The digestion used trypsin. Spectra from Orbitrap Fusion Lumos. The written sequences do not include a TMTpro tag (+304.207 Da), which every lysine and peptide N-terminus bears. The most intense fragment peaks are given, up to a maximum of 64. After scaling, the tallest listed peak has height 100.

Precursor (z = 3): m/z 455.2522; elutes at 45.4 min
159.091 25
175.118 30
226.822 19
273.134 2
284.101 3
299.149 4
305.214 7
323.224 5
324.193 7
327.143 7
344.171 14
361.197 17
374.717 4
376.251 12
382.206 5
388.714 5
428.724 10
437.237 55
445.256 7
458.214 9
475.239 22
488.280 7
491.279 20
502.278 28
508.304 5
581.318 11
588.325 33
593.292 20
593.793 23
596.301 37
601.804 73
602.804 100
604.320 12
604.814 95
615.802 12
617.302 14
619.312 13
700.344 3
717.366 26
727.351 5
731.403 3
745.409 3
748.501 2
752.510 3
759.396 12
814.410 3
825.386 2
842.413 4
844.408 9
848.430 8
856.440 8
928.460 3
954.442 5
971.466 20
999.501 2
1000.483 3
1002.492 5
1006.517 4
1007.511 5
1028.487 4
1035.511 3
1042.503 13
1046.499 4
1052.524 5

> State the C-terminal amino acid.
Arginine [R].

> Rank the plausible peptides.
ADRELNWR, 0.99

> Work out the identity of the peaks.
175.118: y1
361.197: y2
475.239: y3
588.325: y4
717.366: y5
437.237: y6(2+)
376.251: b1
491.279: b2
324.193: b3(2+)
388.714: b4(2+)
445.256: b5(2+)
502.278: b6(2+)
344.171: y2-NH3
458.214: y3-NH3
700.344: y5-NH3
856.440: y6-NH3
428.724: y6-NH3(2+)
971.466: y7-NH3
759.396: b4-NH3
159.091: immonium W
305.214: tag ion

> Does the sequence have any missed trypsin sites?
1 altogether: after R3.